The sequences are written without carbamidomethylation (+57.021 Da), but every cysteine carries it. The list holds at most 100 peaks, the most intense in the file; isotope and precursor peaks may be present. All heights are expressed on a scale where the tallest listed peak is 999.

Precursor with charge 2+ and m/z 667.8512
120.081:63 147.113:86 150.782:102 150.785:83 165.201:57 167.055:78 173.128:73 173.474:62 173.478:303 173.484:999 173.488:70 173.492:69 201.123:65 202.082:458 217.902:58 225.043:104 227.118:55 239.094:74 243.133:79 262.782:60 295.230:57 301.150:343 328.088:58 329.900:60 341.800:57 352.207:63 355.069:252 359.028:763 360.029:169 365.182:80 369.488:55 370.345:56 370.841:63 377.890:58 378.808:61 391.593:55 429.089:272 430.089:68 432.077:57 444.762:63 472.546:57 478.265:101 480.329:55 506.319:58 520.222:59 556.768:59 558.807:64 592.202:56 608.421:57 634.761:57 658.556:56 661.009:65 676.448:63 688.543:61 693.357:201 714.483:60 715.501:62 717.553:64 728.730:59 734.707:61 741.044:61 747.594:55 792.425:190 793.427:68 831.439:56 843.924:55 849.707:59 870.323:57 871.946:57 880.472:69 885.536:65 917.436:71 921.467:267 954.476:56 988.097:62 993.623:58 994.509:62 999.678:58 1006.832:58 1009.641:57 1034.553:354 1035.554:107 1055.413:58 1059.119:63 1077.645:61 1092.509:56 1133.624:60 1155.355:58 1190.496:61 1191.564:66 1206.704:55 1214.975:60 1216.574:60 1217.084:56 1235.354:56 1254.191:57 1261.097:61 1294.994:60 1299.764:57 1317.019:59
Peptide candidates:
1. SNVLEVSQLW(+31.99)K [90%]
Modifications: dioxidation on W10
Formula: C59H95N15O20
Calculated mass: 1333.6878 Da
Precursor error: +0.1 ppm
Backbone bonds with an ion: 8 of 10
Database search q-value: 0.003
Source protein: 3-isopropylmalate dehydrogenase (CHLRE_07g325400v5, A8I7N8)
Species: Chlamydomonas reinhardtii
Measured neutral mass: 1333.688 Da
Matched peaks: 147.113: y1, 365.182: y2, 478.265: y3, 693.357: y5, 792.425: y6, 921.467: y7, 1034.553: y8, 1133.624: y9, 202.082: b2, 301.150: b3, 793.427: y6 13C, 1035.554: y8 13C

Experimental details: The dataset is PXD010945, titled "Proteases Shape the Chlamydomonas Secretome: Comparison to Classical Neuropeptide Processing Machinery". Organism(s): Chlamydomonas reinhardtii. Experimental condition: material: soluble secretome of mating gametes; extract: SDS-PAGE gel slice, tryptic digest. The peptides result from digestion with trypsin. The fragmentation method was HCD, and the measurements were made on Orbitrap Fusion.